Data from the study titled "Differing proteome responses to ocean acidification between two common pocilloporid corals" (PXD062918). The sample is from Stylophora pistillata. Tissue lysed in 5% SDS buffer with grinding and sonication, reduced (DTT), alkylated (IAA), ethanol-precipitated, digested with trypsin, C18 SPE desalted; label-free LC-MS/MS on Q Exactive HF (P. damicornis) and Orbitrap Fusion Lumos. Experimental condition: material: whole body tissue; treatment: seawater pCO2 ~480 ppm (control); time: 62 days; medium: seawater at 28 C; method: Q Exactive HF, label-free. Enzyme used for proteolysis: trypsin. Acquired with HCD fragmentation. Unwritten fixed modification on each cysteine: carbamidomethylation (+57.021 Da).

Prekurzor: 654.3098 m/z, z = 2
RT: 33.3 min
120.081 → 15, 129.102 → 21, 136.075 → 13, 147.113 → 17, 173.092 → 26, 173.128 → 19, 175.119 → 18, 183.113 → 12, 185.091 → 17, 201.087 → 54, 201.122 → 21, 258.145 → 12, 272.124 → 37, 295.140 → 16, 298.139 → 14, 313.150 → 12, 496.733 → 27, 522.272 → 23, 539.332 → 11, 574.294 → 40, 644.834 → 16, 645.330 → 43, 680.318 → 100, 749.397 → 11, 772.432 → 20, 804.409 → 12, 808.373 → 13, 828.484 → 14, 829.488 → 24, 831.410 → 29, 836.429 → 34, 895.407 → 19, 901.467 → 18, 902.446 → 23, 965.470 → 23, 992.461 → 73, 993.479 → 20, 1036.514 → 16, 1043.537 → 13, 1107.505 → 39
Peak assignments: 680.32 [y5]; 992.46 [y8]; 496.73 [y8²⁺]; 201.12 [b2]; 173.13 [a2]; 895.41 [y7]; 175.12 [y1]; 295.14 [internal-PSQ-H2O]; 120.08 [immonium F]; 298.14 [b3-H2O]; 808.37 [y6]; 183.11 [b2-H2O]; 313.15 [internal-PSQ]
Likeliest peptide: VTDPSQPFTCR - secure, 99%
Elemental formula: C55H86N16O19S
Intensity explained: 36%
Observed mass: 1306.605 Da
Stretches of unproven order: V1-T2, P7-C10